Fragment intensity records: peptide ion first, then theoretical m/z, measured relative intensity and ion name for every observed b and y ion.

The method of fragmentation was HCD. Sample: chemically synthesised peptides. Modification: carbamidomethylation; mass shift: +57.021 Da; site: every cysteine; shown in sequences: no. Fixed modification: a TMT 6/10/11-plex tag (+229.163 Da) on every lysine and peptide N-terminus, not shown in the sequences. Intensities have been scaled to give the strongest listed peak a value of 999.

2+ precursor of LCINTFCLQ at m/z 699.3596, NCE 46
147.076(699) = y1+
260.160(140) = y2+
343.254(460) = b1+
503.285(999) = b2+
616.369(350) = b3+
730.412(599) = b4+
831.460(230) = b5+
978.528(40) = b6+

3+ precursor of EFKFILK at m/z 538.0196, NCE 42
359.213(749) = b1+
376.276(999) = y1+
432.273(390) = b3++
489.360(869) = y2+
505.807(629) = b4++
553.889(160) = y5++
562.349(460) = b5++
602.444(410) = y3+
618.891(220) = b6++
627.423(360) = y6++
749.512(360) = y4+
863.539(40) = b3+
1010.608(60) = b4+
1123.692(40) = b5+

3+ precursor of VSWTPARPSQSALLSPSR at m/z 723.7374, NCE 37
175.119(749) = y1+
329.239(666) = b1+
359.204(250) = y3+
416.271(333) = b2+
446.236(333) = y4+
514.298(583) = b7++
559.320(166) = y5+
571.812(83) = y11++
602.350(333) = b3+
670.370(83) = b10++
672.404(166) = y6+
685.381(83) = y13++
703.398(999) = b4+
713.886(166) = b11++
733.907(333) = y14++
743.441(166) = y7+
749.404(500) = b12++
784.431(166) = y15++
805.946(666) = b13++
830.473(333) = y8+
862.488(416) = b14++
871.488(166) = b6+
877.471(166) = y16++
906.004(416) = b15++
920.987(749) = y17++
958.532(83) = y9+
998.047(166) = b17++
1045.564(83) = y10+
1142.616(666) = y11+